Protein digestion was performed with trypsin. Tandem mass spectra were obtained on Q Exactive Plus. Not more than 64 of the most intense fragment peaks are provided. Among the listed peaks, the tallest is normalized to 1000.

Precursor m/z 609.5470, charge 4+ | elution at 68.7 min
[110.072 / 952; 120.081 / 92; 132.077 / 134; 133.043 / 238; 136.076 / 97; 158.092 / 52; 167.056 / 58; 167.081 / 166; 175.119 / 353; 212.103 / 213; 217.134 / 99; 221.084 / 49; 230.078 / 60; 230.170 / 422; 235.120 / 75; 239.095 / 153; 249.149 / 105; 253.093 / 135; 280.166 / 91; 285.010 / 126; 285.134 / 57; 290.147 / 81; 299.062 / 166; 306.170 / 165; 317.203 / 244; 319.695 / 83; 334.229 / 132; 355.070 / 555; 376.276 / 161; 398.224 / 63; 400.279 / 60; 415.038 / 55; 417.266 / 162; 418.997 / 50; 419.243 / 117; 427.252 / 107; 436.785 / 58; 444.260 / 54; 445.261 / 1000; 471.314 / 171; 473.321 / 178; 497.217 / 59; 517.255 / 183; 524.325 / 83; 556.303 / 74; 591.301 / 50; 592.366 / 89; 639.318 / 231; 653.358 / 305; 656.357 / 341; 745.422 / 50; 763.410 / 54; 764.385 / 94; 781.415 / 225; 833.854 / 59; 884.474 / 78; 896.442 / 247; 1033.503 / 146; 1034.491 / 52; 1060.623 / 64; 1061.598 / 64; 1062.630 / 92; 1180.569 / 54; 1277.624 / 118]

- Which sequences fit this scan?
    (+229.16)-SQPNLDNC(+57.02)PFHDQPHLMR (confidence 99%)

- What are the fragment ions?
  110.072 immonium H, 120.081 immonium F, 133.043 immonium C(cam), 158.092 y1-NH3, 175.119 y1, 212.103 internal PN, 230.078 internal DN, 230.170 tag ion, 235.120 internal PH, 253.093 internal HD, 285.134 internal FH, 317.203 b1, 417.266 a2, 419.243 y3, 427.252 b2-H2O, 445.261 b2, 497.217 internal PFHD, 517.255 y8^2, 556.303 y4, 639.318 y10^2, 653.358 y5, 656.357 b4, 764.385 y6-NH3, 781.415 y6, 884.474 b6, 896.442 y7, 1033.503 y8, 1180.569 y9, 1277.624 y10